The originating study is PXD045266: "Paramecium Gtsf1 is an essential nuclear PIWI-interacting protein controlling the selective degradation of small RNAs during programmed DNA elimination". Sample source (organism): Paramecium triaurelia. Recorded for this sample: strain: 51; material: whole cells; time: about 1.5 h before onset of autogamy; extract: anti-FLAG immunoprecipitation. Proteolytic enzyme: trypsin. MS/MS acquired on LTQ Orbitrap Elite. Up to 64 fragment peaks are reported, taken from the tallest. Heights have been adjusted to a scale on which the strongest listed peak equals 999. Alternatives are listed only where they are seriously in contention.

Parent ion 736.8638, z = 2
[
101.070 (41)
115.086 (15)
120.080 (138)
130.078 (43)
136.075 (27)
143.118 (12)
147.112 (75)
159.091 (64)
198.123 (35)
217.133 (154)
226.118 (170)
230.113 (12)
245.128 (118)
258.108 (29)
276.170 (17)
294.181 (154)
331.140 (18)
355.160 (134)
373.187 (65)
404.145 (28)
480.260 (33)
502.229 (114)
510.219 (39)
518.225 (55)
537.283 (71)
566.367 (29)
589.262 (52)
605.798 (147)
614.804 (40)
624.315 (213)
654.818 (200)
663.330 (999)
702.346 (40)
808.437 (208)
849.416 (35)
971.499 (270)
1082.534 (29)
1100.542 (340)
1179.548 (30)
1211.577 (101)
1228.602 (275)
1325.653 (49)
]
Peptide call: FPQEYAISGWFK [0.99]
PTMs: none | Formula: C73H97N15O18 | Explained intensity: 96% | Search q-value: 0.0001
What each peak is: y1 147.112, y2 294.181, y3 480.260, y4 537.283, y5 624.315, y7 808.437, y8 971.499, y9 1100.542, y10 1228.602, y10(2+) 614.804, y11 1325.653, y11(2+) 663.330, b2 245.128, b3 373.187, b4 502.229, b7 849.416, b10 1179.548, y2-18 276.170, y9-18 1082.534, y10-17 1211.577, y10-18(2+) 605.798, y11-17(2+) 654.818, a2 217.133, internal PQ-28 198.123, internal PQ 226.118, internal QE-28 230.113, internal QE 258.108, internal SGW 331.140, internal PQE 355.160, internal PQEY 518.225, internal PQEYA 589.262, internal PQEYAI 702.346, imm(Q) 101.070, imm(F) 120.080, imm(Y) 136.075, imm(W) 159.091